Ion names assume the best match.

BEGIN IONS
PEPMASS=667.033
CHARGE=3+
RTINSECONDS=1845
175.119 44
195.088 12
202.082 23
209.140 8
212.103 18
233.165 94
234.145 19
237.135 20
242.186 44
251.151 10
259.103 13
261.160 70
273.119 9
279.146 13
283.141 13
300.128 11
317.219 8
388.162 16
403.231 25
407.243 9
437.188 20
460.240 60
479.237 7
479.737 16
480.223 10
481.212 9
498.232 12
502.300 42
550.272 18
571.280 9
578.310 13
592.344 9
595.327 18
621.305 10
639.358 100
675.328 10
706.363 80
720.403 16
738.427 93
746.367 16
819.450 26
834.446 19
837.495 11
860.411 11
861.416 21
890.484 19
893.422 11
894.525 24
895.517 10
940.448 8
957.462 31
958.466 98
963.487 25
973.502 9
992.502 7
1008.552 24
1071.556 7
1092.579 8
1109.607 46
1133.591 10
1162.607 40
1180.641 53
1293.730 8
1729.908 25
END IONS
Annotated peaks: 175.119: y1, 403.231: y3, 502.300: y4, 639.358: y5, 738.427: y6, 837.495: y7, 894.525: y8, 1008.552: y9, 1109.607: y10, 1180.641: y11, 1293.730: y12, 1729.908: y16, 407.243: b3, 578.310: b5, 706.363: b6, 819.450: b7, 890.484: b8, 1162.607: b11, 273.119: y2-NH3, 1092.579: y10-NH3, 242.186: a2, 195.088: int HG, 209.140: int VH-CO, 237.135: int VH, 251.151: int IH, 300.128: int GNQ, 437.188: int HGNQ
Candidates:
1. [+57.0215]-VIHGNQIATNGVVHVIDR, possible
2. VIH[+57.0215]GNQIATNGVVHVIDR, unlikely
Neutral mass: 1998.077 Da

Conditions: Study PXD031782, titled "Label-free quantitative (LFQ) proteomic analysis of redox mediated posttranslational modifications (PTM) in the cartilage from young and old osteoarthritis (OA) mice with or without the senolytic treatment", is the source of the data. Taxon: Mus musculus. The sample: strain: C57BL/6; material: knee joint cartilage; health: osteoarthritis (anterior cruciate ligament transection). Proteins were digested with trypsin. Spectra were acquired on Q Exactive HF.